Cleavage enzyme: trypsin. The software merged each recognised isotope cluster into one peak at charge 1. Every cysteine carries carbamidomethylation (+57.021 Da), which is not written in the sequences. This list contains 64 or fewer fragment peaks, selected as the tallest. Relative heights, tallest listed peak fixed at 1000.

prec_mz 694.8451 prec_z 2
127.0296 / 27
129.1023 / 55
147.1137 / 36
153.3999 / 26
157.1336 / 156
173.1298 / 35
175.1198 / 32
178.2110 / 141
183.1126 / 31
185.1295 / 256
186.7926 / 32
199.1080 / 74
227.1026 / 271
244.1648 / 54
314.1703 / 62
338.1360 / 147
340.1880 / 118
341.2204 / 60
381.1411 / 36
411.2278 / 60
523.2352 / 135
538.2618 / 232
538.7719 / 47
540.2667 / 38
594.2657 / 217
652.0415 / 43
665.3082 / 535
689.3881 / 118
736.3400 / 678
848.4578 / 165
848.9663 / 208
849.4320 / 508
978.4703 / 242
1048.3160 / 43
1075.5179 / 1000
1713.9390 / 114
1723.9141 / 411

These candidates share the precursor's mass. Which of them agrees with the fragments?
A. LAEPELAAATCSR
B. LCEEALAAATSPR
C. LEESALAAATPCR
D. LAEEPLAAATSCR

A. The number of matched b and y ions is 13 for A, 1 for B, 1 for C and 11 for D.

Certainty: very strong
Peak labels: y10 at 1075.5179 | y7 at 736.3400 | y6 at 665.3082 | y8 at 849.4320 | int(EP) at 227.1026 | b2 at 185.1295 | y9 at 978.4703 | y10^2+ at 538.2618 | y5 at 594.2657 | b9-H2O at 848.4578 | a2 at 157.1336 | y4 at 523.2352 | int(PEL) at 340.1880 | int(EP-CO) at 199.1080 | b3 at 314.1703 | b4 at 411.2278 | b5 at 540.2667 | y1 at 175.1198